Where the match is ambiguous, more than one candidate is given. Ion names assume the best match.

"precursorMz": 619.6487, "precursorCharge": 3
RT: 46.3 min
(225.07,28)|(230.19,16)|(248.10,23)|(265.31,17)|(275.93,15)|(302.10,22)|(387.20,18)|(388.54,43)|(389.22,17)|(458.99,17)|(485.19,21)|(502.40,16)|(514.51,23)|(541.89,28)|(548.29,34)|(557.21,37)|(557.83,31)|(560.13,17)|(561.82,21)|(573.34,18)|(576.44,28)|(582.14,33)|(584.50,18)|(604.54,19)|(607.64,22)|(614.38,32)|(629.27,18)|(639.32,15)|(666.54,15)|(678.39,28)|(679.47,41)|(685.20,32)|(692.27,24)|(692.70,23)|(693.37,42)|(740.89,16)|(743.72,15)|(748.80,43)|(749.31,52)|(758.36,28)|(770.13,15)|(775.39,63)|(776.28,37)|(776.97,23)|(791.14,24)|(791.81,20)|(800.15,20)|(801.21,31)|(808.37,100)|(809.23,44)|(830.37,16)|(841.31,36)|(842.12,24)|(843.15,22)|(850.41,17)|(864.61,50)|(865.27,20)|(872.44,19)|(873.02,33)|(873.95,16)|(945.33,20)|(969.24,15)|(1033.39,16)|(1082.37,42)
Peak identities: y2 = 248.10 | y7 = 775.39 | y14++ = 808.37 | y15++ = 872.44 | y15+++ = 582.14 | b6++ = 387.20 | b8 = 945.33 | b9 = 1082.37 | b9++ = 541.89 | b12++ = 692.27 | b13++ = 749.31 | y7-NH3 = 758.36 | b2-NH3 = 225.07 | y9++ or b4-NH3 = 485.19 | y6 or y12++ = 678.39 | y7 isotope = 776.28
Suggested sequence: IQMEDRDGHPGFLLTK [99%]
Explained intensity: 33% | Bond coverage: 8 of 15

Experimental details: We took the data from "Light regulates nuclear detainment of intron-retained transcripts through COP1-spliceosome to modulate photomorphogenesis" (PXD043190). The sample derives from Arabidopsis thaliana. The sample: genotype: DCS5 overexpression (YFP tag); treatment: immunoprecipitation bait DCS5 (YFP tag). Enzymatic digestion was performed using trypsin. Spectra were acquired by HCD fragmentation; the instrument was Orbitrap Fusion. Fragment tolerance: 0.5 m/z.